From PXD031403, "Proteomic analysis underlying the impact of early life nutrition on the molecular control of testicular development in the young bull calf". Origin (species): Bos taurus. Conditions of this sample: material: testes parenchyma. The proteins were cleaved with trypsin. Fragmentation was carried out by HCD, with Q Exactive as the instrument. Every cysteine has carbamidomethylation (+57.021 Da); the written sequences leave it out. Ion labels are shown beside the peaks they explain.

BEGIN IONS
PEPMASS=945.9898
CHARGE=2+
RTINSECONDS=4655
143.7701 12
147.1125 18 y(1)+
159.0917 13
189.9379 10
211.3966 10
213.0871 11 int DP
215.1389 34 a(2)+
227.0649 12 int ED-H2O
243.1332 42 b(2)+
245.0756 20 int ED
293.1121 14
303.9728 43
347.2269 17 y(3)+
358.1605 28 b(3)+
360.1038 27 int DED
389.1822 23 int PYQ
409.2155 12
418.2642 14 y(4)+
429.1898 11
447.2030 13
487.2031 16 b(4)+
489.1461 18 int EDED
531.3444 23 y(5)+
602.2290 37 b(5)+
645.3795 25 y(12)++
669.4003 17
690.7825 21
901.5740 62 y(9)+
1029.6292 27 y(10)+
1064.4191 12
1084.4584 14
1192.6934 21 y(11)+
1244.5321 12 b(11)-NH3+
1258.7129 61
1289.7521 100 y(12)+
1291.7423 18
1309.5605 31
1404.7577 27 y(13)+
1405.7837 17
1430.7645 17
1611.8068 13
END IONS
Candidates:
1) IEDEDPYQGTIVLATVK (0.99)
Chemical formula: C84H135N19O30; Precursor mass error: +1.5 ppm; Matched intensity: 63%; Cleavages seen: 11 of 16; Protein: Methionine synthase (MTR, Q4JIJ3); Location: 765-781; Neutral mass: 1889.965 Da